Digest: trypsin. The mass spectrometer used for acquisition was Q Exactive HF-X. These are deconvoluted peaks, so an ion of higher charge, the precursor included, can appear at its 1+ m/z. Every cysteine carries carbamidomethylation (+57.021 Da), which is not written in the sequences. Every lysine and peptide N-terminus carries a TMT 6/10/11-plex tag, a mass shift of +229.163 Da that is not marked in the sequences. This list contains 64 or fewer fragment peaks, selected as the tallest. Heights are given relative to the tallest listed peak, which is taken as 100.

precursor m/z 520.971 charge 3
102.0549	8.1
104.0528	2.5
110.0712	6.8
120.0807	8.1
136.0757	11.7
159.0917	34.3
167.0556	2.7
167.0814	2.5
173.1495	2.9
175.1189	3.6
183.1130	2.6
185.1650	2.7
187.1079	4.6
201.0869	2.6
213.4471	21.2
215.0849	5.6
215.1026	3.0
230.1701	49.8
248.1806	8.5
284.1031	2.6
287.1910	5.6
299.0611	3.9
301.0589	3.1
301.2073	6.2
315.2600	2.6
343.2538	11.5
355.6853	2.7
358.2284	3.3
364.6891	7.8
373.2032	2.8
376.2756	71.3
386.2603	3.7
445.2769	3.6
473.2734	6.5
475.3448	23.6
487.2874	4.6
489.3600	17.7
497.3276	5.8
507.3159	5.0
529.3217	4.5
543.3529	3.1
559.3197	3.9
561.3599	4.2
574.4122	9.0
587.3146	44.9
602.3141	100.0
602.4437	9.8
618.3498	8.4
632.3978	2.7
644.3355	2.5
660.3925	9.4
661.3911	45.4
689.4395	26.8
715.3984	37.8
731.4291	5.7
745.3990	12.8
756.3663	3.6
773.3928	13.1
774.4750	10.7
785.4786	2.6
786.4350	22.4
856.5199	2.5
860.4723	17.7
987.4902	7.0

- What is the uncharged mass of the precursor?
  1559.891 Da, where the mass equals 3 times (m/z − 1.00728).

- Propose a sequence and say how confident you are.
  GWNWVDVVK
P(correct): 0.99

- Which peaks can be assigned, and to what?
  159.0917 [imm(W)], 230.1701 [intact tag], 287.1910 [b1], 376.2756 [y1], 445.2769 [a2], 473.2734 [b2], 475.3448 [y2], 559.3197 [a3], 574.4122 [y3], 587.3146 [b3], 689.4395 [y4], 745.3990 [a4], 756.3663 [b4-NH3], 773.3928 [b4], 987.4902 [b6]

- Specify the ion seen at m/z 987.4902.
  m/z 987.4902 is assigned as b6, that is, the first 6 residues (GWNWVD), charge 1+.

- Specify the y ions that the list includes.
  y1, y2, y3 and y4.